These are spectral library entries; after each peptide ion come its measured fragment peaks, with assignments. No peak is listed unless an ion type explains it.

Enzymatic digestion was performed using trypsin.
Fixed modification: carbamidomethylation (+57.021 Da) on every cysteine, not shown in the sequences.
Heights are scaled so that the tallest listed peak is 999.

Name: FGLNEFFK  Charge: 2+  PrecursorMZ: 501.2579
* (120.081 : 999) "F immonium"
* (129.102 : 140) "y1-H2O"
* (130.086 : 75) "y1-NH3"
* (143.118 : 33) "internal GL-CO"
* (147.112 : 149) "y1"
* (171.112 : 23) "internal GL"
* (177.102 : 66) "a2"
* (205.097 : 79) "b2"
* (228.133 : 24) "internal LN"
* (244.092 : 71) "internal NE"
* (277.117 : 20) "internal EF"
* (294.180 : 115) "y2"
* (357.176 : 30) "internal LNE"
* (391.160 : 76) "internal NEF"
* (414.196 : 29) "internal GLNE"
* (441.247 : 70) "y3"
* (561.265 : 21) "b5"
* (570.289 : 32) "y4"
* (667.305 : 24) "y5-NH3"
* (684.333 : 93) "y5"
* (797.417 : 63) "y6"
* (854.438 : 196) "y7"
Conf.: 99%

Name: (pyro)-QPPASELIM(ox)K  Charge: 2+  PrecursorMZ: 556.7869
* (101.071 : 110) "Q immonium"
* (129.102 : 999) "y1-H2O"
* (130.086 : 400) "y1-NH3"
* (147.113 : 732) "y1"
* (181.097 : 480) "a2"
* (209.092 : 679) "b2"
* (230.149 : 98) "y2-CH4SO"
* (294.147 : 474) "y2"
* (306.144 : 109) "b3"
* (407.232 : 107) "y3"
* (672.392 : 195) "y6-CH4SO"
* (736.392 : 131) "y6"
* (807.426 : 223) "y7"
* (840.476 : 302) "y8-CH4SO"
* (904.482 : 232) "y8"
Conf.: 99%

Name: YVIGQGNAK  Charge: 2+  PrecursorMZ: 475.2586
* (101.071 : 33) "Q immonium"
* (129.102 : 225) "y1-H2O"
* (130.086 : 77) "y1-NH3"
* (136.075 : 989) "Y immonium"
* (143.118 : 47) "internal IG-CO"
* (147.112 : 180) "y1"
* (171.113 : 72) "internal IG"
* (186.087 : 33) "internal GQ"
* (201.123 : 65) "y2-NH3"
* (218.150 : 110) "y2"
* (235.144 : 999) "a2"
* (263.138 : 264) "b2"
* (332.192 : 77) "y3"
* (389.213 : 152) "y4"
* (500.243 : 56) "y5-NH3"
* (517.272 : 59) "y5"
* (557.266 : 31) "y6-NH3"
* (574.293 : 487) "y6"
* (670.349 : 45) "y7-NH3"
* (687.376 : 726) "y7"
* (786.446 : 59) "y8"
Conf.: 99%

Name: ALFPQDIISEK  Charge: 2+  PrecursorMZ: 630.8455
* (101.071 : 36) "Q immonium"
* (120.081 : 976) "F immonium"
* (129.102 : 202) "y1-H2O"
* (130.086 : 86) "y1-NH3"
* (147.113 : 132) "y1"
* (157.133 : 438) "a2"
* (173.128 : 30) "internal IS-CO"
* (185.128 : 385) "b2"
* (201.123 : 30) "internal IS"
* (226.118 : 128) "internal PQ"
* (258.145 : 43) "y2-H2O"
* (332.196 : 37) "b3"
* (341.144 : 174) "internal PQD"
* (363.187 : 110) "y3"
* (407.717 : 30) "y7-H2O++"
* (454.229 : 202) "internal PQDI"
* (456.736 : 45) "y8-NH3++"
* (465.250 : 813) "y8++"
* (476.270 : 123) "y4"
* (538.783 : 251) "y9++"
* (567.313 : 115) "internal PQDII"
* (704.381 : 265) "y6"
* (815.412 : 45) "y7-NH3"
* (832.439 : 203) "y7"
* (929.492 : 999) "y8"
* (1076.555 : 147) "y9"
Conf.: 99%

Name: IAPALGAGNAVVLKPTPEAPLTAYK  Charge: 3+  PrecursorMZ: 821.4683
* (129.102 : 694) "y1-H2O"
* (136.076 : 222) "Y immonium"
* (141.102 : 281) "internal AP-CO"
* (147.113 : 93) "y1"
* (157.133 : 279) "a2"
* (169.097 : 796) "internal AP"
* (171.113 : 82) "internal LG"
* (185.128 : 71) "b2"
* (199.107 : 91) "internal PT"
* (282.181 : 422) "b3"
* (310.176 : 117) "y2"
* (339.202 : 79) "internal PALG"
* (353.218 : 107) "b4"
* (495.266 : 118) "y9++"
* (658.364 : 113) "y12++"
* (692.397 : 234) "y6"
* (760.094 : 231) "y23+++"
* (760.431 : 430) "y23+++ isotope"
* (850.477 : 255) "b18++"
* (935.023 : 109) "y18++"
* (989.532 : 428) "y9"
* (999.054 : 652) "y20++"
* (1055.601 : 397) "y21++"
* (1090.571 : 71) "y10"
* (1091.121 : 79) "y22++"
* (1139.635 : 119) "y23++"
* (1187.628 : 999) "y11"
* (1315.727 : 115) "y12"
* (1428.800 : 78) "y13"
Conf.: 99%